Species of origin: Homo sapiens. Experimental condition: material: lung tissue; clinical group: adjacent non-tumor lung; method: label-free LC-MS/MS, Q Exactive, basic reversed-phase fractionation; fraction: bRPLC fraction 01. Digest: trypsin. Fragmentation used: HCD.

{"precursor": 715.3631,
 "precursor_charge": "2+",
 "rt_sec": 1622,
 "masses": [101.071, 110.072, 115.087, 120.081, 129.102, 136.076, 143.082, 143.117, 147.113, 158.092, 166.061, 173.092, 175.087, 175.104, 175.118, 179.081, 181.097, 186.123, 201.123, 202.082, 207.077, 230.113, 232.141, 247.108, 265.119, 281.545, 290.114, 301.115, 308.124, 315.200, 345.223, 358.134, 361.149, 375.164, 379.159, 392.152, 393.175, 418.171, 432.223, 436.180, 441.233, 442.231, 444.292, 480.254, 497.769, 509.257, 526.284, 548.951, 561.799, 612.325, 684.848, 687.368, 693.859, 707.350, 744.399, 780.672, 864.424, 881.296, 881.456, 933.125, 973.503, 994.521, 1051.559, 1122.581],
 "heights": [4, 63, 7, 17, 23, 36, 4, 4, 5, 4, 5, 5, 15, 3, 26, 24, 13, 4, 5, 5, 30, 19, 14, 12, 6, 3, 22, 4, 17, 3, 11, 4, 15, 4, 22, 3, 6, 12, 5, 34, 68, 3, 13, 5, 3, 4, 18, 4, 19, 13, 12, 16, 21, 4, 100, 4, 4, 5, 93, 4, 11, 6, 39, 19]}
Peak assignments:
- 175.12: y1
- 232.14: y2
- 345.22: y3
- 444.29: y4
- 687.37: y6
- 744.40: y7
- 881.46: y8
- 441.23: y8^2
- 497.77: y9^2
- 1051.56: y10
- 526.28: y10^2
- 1122.58: y11
- 561.80: y11^2
- 612.33: y12^2
- 207.08: b1
- 308.12: b2
- 379.16: b3
- 436.18: b4
- 158.09: y1-NH3
- 864.42: y8-NH3
- 432.22: y8-H2O^2
- 290.11: b2-H2O
- 361.15: b3-H2O
- 418.17: b4-H2O
- 179.08: a1
- 173.09: internal TA
- 230.11: internal TAG
- 301.12: internal GNE
- 110.07: imm. H
- 136.08: imm. Y
Top hit: [Carbamyl]-YTAGIHGNEVLGR
Probability: 99%
Competing matches: none
Formula: C61H96N20O20
Matched intensity: 76%
Cleavages seen: 11 of 12
Species: Homo sapiens
Residues the ladder does not order: N8-E9